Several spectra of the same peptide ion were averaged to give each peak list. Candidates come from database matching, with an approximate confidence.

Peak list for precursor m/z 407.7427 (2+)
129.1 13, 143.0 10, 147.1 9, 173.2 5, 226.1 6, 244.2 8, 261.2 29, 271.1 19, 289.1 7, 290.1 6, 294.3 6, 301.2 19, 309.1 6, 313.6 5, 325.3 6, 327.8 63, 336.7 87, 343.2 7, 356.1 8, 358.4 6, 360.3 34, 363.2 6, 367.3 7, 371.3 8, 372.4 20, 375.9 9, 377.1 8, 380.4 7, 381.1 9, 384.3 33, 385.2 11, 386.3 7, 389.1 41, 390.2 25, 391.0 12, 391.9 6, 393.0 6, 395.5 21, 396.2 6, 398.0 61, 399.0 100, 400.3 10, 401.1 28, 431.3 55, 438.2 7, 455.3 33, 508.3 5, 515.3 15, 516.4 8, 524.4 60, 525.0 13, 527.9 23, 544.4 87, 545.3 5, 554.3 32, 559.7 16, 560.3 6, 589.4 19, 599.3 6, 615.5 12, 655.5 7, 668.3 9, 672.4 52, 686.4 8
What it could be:
* AAQLAVNK, 0.99
Formula: C35H63N11O11
Cleavages seen: 7 of 7
From protein: Probable T-complex protein 1 subunit eta (cct7, P87153)
Position in protein: 132-139
Species: Schizosaccharomyces pombe
Residues the ladder does not order: none
Annotated peaks:
- y1-H2O, 129.1
- b2, 143.0
- y1, 147.1
- y2-NH3, 244.2
- y2, 261.2
- b3, 271.1
- y6++, 336.7
- y3-NH3, 343.2
- y3, 360.3
- b4-NH3, 367.3
- y7++, 372.4
- b4, 384.3
- b4 iso1, 385.2
- parent-H2O++, 399.0
- y4, 431.3
- b5-NH3, 438.2
- b5, 455.3
- y5, 544.4
- y5 iso1, 545.3
- b6, 554.3
- y6-NH3, 655.5
- b7, 668.3
- y6, 672.4

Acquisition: The sample was obtained from Schizosaccharomyces pombe. Fragmentation method: CID. Fragments were measured at unit resolution, so match them within 0.5 m/z.